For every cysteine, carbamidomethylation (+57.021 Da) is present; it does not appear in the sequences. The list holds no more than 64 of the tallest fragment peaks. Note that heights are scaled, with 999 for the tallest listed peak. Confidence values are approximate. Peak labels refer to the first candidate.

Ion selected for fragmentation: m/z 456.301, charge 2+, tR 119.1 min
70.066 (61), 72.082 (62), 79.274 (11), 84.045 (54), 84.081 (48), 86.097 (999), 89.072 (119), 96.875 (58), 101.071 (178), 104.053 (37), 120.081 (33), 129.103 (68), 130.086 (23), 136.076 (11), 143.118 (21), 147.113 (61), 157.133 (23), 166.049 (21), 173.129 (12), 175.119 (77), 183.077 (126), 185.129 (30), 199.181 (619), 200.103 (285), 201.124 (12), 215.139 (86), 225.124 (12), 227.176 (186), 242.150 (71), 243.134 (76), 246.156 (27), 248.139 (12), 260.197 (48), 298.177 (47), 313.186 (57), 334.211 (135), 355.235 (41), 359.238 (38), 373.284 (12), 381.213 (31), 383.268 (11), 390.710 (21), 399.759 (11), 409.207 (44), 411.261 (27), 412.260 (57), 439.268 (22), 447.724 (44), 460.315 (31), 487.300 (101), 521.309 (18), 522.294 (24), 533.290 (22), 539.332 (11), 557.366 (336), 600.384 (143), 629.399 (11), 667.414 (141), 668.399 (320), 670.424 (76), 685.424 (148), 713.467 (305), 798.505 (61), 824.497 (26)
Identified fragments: {"86.097": "Imm-L/I", "199.181": "a2+", "557.366": "y5+", "668.399": "y6-NH3+", "227.176": "b2+", "101.071": "Imm-Q", "685.424": "y6+", "667.414": "y6-H2O+", "334.211": "y6-H2O++", "242.150": "internal-IQ", "129.103": "y1-H2O+", "147.113": "y1+", "798.505": "y7+", "70.066": "Imm-P", "84.045": "Imm-Q-NH3", "260.197": "y2+", "84.081": "Imm-K-NH3", "298.177": "internal-PSL", "355.235": "b3+", "460.315": "y4+", "411.261": "internal-PSLL", "522.294": "b5-NH3+", "130.086": "y1-NH3+", "521.309": "b5-H2O+", "373.284": "y3+", "201.124": "internal-SL", "173.129": "internal-SL-CO", "399.759": "y7++"}
Proposed sequence: IIQPSLLK
Match probability: 99%
Modified residues: none
Share of listed intensity explained: 64%
Bond coverage: 7 of 7
Neutral mass: 910.587 Da
Order taken from the database: none

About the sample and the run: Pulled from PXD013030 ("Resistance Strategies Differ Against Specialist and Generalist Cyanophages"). Protease for the digest: trypsin. Fragmentation by HCD; spectra measured on Q Exactive.